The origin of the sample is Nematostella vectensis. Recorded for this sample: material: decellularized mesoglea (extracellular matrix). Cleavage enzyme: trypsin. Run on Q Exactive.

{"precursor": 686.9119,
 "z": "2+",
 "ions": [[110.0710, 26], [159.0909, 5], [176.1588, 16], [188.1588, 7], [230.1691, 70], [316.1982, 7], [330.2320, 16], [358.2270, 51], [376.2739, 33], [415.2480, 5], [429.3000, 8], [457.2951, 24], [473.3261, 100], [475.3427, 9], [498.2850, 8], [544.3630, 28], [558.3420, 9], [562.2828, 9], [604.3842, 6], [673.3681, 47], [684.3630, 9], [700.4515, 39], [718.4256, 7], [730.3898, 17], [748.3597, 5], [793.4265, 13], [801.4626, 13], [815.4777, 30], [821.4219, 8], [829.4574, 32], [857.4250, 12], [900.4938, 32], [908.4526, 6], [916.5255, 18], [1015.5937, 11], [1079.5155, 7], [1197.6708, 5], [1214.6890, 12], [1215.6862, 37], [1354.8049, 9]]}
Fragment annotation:
230.1691	intact tag
330.2320	a1
358.2270	b1
376.2739	y1
429.3000	a2
457.2951	b2
473.3261	y2
544.3630	y3
558.3420	b3
673.3681	b4
700.4515	y5
730.3898	b5
801.4626	a6
815.4777	y6
829.4574	b6
900.4938	b7
916.5255	y7
1015.5937	y8
Candidate: [+229.1629]-QVTN[+0.9840]GVAPK[+229.1629]
Chance of being right: 99%
Modified residues: a TMT 6/10/11-plex tag on the N-terminus, deamidation on N4 and a TMT 6/10/11-plex tag on K9 | Chemical formula: C55[13C]8H107N13[15N]2O18 | Calculated mass: 1371.8128 Da | Precursor mass error: -2.6 ppm | Intensity explained: 72% | Bond coverage: 8 of 8 | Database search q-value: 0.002 | Taxon: Nematostella vectensis | Measured neutral mass: 1371.809 Da | Residues the ladder does not order: none